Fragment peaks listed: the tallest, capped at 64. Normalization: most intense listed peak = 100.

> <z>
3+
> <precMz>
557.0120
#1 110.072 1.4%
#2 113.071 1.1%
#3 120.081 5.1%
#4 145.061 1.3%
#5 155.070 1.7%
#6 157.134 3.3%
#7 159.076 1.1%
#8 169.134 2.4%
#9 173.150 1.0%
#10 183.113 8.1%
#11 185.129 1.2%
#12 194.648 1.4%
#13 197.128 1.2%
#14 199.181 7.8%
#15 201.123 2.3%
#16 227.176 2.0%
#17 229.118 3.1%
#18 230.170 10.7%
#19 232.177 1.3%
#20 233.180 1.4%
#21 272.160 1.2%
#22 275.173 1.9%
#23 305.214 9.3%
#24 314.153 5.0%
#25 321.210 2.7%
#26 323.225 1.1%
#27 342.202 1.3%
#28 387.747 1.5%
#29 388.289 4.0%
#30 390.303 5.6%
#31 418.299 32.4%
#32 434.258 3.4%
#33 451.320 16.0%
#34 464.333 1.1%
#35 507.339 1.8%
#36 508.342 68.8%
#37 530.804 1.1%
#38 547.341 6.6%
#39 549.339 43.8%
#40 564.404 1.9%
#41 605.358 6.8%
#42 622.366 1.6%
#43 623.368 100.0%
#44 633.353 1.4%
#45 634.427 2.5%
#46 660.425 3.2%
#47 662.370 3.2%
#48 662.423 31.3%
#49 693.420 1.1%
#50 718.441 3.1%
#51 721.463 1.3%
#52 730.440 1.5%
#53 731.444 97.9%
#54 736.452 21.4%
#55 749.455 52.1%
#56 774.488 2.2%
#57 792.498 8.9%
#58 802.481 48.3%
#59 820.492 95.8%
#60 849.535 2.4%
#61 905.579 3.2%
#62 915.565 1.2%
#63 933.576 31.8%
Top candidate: [+304.2071]-IMLSALIDGK[+304.2071], probability 99%
PTMs: a TMTpro tag on the N-terminus and a TMTpro tag on K10
Chemical formula: C63[13C]14H135N13[15N]4O20S
Monoisotopic mass: 1668.0141 Da
Error: +0.0 ppm
Taxon: Python bivittatus
Precursor neutral mass: 1668.014 Da
Fragment assignments: 157.134 is internal AL-CO | 159.076 is internal SA | 183.113 is internal LS-H2O | 185.129 is internal AL | 199.181 is internal LI-CO | 201.123 is internal LS | 227.176 is internal LI | 229.118 is internal ID | 272.160 is internal LSA | 305.214 is intact tag | 342.202 is internal LID | 390.303 is a1 | 418.299 is b1 | 451.320 is y1 | 508.342 is y2 | 549.339 is b2 | 605.358 is y3-H2O | 623.368 is y3 | 634.427 is a3 | 662.423 is b3 | 718.441 is y4-H2O | 721.463 is a4 | 731.444 is b4-H2O | 736.452 is y4 | 749.455 is b4 | 792.498 is a5 | 802.481 is b5-H2O | 820.492 is b5 | 849.535 is y5 | 905.579 is a6 | 915.565 is b6-H2O | 933.576 is b6

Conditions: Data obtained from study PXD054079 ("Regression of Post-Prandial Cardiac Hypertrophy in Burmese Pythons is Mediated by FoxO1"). Organism: Python bivittatus. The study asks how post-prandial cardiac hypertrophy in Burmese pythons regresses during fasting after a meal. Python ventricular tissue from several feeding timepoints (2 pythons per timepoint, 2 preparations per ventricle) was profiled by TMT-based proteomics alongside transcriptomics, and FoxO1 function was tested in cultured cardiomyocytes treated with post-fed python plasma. Experimental condition: material: heart ventricle tissue; mixed: pooled feeding timepoints (TMT multiplex). Protease: trypsin. Source instrument: Q Exactive HF-X. Fragments with a clear isotope pattern were recalculated as singly charged ions.